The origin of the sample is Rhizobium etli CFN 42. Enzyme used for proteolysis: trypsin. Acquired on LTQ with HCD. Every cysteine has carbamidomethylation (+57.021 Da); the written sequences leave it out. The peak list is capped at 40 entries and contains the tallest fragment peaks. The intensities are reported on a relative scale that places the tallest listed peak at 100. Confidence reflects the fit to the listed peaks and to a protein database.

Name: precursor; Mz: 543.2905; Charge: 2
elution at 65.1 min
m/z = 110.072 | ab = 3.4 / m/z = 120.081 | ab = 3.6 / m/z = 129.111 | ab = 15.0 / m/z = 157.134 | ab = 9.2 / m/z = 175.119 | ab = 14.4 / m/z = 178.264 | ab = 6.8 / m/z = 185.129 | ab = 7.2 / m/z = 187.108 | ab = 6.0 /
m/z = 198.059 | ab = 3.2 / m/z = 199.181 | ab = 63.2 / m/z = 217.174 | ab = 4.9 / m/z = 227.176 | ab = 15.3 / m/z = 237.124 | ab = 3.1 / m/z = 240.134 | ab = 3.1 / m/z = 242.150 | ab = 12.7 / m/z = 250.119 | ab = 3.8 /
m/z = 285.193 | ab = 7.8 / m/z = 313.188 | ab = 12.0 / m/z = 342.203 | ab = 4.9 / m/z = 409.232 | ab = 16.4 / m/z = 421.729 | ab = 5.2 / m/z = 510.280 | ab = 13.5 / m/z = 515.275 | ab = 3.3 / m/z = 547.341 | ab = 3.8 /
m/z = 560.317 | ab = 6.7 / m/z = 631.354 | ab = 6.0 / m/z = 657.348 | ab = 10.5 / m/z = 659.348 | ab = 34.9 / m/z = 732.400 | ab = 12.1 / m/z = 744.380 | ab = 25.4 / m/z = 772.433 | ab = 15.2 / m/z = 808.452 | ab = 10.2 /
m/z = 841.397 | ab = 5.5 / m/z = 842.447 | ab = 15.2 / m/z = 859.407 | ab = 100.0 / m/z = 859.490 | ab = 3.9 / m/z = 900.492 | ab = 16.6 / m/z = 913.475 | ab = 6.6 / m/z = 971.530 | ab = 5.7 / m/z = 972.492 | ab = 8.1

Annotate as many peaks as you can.
y1: 175.12
y3: 409.23
y4: 510.28
y5: 657.35
y6: 744.38
y7: 859.41
y8: 972.49
b2: 227.18
b3: 342.20
y7-H2O: 841.40
b6-H2O: 659.35
a2: 199.18
imm H: 110.07
imm F: 120.08

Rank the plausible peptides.
  LIDSFTPHR - high, 99%